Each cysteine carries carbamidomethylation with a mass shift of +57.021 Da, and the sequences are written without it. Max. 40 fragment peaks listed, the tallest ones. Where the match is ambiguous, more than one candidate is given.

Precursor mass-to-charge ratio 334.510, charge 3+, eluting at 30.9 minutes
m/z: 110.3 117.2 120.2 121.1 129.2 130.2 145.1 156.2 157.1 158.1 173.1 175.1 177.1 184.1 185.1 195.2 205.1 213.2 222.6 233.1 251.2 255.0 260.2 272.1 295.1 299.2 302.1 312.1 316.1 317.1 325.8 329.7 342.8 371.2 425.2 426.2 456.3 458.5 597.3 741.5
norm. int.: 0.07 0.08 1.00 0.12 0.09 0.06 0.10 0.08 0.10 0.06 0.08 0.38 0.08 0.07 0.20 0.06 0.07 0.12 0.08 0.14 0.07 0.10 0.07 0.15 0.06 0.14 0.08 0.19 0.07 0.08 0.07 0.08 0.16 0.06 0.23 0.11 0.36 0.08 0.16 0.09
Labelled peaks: 175.1 -> y1, 312.1 -> y2, 425.2 -> y3, 213.2 -> y3(2+), 597.3 -> y5, 299.2 -> y5(2+), 342.8 -> y6(2+), 741.5 -> y7, 371.2 -> y7(2+), 157.1 -> y1-18, 295.1 -> y2-17, 222.6 -> b5-18(2+), 233.1 -> a2, 120.2 -> imm F
Possible identities:
#1 LFGSGDLHR	99%
Chemical formula: C44H68N14O13
Intensity explained: 53%
Bond coverage: 6 of 8
Precursor neutral mass: 1000.508 Da

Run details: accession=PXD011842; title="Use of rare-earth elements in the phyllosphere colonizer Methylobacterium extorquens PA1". Organism of origin: Methylorubrum extorquens PA1. Conditions of this sample: strain: PA1; material: bacterial cells; setting: in planta (Arabidopsis thaliana phyllosphere). The proteins had been digested by trypsin. Acquisition: HCD on Orbitrap Fusion. Low-resolution MS/MS; allow 0.5 m/z on fragment masses.